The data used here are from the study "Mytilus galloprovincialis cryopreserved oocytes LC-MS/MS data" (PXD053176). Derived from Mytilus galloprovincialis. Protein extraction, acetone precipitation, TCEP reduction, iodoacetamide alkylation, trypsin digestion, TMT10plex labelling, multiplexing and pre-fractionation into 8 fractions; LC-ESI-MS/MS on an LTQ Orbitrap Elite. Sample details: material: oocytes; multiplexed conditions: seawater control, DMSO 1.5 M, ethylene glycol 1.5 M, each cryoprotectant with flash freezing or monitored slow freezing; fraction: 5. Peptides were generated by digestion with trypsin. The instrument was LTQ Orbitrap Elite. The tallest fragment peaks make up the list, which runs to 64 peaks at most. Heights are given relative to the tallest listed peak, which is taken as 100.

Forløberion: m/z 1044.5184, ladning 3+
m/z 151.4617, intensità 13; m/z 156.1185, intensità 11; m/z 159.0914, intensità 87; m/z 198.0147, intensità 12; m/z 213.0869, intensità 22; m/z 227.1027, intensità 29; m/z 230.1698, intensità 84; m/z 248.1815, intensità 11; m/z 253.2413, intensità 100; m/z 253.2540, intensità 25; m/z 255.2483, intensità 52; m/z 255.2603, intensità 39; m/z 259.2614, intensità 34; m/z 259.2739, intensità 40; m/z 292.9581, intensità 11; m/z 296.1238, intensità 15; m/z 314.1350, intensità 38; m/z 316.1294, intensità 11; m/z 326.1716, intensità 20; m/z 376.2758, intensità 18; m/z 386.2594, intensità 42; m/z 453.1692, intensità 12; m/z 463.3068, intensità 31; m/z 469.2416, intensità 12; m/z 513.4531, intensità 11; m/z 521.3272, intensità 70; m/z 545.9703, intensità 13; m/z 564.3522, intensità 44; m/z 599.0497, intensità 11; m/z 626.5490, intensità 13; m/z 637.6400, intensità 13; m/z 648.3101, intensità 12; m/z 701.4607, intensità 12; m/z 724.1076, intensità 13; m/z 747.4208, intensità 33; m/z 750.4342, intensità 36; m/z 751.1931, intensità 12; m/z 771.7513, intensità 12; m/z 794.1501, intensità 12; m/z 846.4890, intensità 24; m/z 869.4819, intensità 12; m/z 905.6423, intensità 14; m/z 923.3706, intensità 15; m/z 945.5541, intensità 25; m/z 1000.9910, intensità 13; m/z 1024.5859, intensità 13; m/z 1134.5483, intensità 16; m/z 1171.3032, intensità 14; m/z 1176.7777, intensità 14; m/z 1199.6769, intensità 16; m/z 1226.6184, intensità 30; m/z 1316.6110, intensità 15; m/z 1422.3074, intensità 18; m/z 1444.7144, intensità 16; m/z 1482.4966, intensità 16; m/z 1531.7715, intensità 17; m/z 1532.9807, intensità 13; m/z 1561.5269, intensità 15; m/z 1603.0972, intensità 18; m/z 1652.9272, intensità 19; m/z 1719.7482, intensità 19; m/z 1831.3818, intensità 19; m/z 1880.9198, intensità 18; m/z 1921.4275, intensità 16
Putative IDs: {"YK(tmt)PEVVWSDGEWEAPDTYWTSK(tmt)": "highly likely, 90%"}
Chemical formula: C141[13C]8H209N29[15N]2O43
Calculated monoisotopic mass: 3130.5330 Da
Matched intensity: 37%
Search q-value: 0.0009
Precursor neutral mass: 3130.533 Da
Stretches of unproven order: Y1-K2, P3-E4, W7-A14, P15-Y18
Assignments: 159.0914 = W immonium, 230.1698 = intact tag, 296.1238 = int PDT-H2O, 314.1350 = int PDT, 326.1716 = int PEV, 376.2758 = y1+, 463.3068 = y2+, 521.3272 = b2+, 564.3522 = y3+, 747.4208 = b4+, 750.4342 = y4+, 846.4890 = b5+, 945.5541 = b6+, 1226.6184 = y8+